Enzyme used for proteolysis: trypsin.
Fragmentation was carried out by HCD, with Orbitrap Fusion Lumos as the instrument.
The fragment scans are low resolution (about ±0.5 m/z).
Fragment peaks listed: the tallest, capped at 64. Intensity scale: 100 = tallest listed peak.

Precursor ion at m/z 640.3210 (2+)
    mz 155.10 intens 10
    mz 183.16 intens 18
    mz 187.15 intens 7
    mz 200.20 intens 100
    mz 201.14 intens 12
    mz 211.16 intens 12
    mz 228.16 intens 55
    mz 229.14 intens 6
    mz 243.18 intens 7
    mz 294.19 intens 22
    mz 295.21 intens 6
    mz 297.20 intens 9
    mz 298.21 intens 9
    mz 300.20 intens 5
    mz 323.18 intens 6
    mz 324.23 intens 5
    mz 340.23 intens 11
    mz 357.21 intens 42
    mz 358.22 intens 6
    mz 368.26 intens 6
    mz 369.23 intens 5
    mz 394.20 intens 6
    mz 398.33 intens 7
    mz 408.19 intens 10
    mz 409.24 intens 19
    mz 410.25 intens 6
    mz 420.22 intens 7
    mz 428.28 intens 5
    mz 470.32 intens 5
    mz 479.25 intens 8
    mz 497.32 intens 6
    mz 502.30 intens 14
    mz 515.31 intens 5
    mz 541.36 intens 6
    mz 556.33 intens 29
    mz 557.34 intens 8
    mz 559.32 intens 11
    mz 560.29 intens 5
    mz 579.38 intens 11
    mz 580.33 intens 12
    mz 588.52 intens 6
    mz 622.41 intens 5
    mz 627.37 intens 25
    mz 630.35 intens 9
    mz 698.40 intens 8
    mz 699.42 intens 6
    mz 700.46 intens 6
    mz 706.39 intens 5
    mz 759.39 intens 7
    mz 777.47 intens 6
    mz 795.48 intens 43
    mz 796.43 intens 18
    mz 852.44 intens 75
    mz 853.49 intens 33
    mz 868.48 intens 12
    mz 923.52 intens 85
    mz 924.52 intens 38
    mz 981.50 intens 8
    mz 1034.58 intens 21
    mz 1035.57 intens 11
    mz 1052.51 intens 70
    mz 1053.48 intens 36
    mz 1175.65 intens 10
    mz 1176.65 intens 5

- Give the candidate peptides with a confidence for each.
  NLEAGPAAFDFK
Match confidence: very strong, 99%

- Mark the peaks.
  y2 294.19, y3 409.24, y4 556.33, y5 627.37, y6 698.40, y7 795.48, y7++ 398.33, y8 852.44, y9 923.52, y10 1052.51, b2 228.16, b3 357.21, b4 428.28, y7-H2O 777.47, y10-H2O 1034.58, b2-NH3 211.16, b3-NH3 340.23, b8-H2O 706.39, a2 200.20, b3 isotope 358.22, y4 isotope 557.34, y7 isotope 796.43, y8 isotope 853.49, y9 isotope 924.52, y10-H2O isotope 1035.57, y10 isotope 1053.48

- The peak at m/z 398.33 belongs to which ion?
  m/z 398.33 is due to y7++, that is, the last 7 residues (PAAFDFK), charge 2+.

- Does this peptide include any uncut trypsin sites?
  There are none.

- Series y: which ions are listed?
  y2, y3, y4, y5, y6, y7, y8, y9 and y10.

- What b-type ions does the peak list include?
  b2, b3 and b4.